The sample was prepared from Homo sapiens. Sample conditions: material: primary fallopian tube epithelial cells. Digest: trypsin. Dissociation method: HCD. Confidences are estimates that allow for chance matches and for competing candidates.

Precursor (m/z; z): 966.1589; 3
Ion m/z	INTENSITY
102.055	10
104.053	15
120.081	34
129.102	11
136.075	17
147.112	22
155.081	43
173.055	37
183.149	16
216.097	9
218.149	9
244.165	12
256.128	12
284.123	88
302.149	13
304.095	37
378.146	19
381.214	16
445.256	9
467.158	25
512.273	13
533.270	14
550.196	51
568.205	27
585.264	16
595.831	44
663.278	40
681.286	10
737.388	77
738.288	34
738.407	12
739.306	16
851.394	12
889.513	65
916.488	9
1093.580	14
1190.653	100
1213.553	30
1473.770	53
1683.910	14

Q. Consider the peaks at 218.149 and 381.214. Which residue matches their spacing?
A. The residue mass of tyrosine (Y) is 163.063, which matches the gap of 163.065.

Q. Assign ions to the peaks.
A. 102.055 immonium E | 104.053 immonium M | 120.081 immonium F | 129.102 y1-H2O+ | 136.075 immonium Y | 147.112 y1+ | 155.081 int. PG | 173.055 b1+ | 216.097 int. TN | 218.149 y2+ | 284.123 int. PGE | 302.149 int. PGF | 304.095 b2+ | 381.214 y3+ | 445.256 y8++ | 467.158 b3+ | 550.196 b4-H2O+ | 568.205 b4+ | 585.264 int. PGEPGF | 595.831 y11++ | 663.278 b5-H2O+ | 681.286 b5+ | 737.388 y14++ | 851.394 b7+ | 889.513 y8+ | 1190.653 y11+ | 1213.553 b10+ | 1473.770 y14+ | 1683.910 y16+

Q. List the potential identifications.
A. (+43.01)-EMYTLGITNFPIPGEPGFPLNAIYAK
Reliability: almost certain, 99%

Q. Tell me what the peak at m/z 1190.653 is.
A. m/z 1190.653 is y11+: the last 11 residues (PGFPLNAIYAK), charge 1+.

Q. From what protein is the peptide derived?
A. Actin-related protein 2/3 complex subunit 3 (ARPC3, O15145), residues 94 to 119.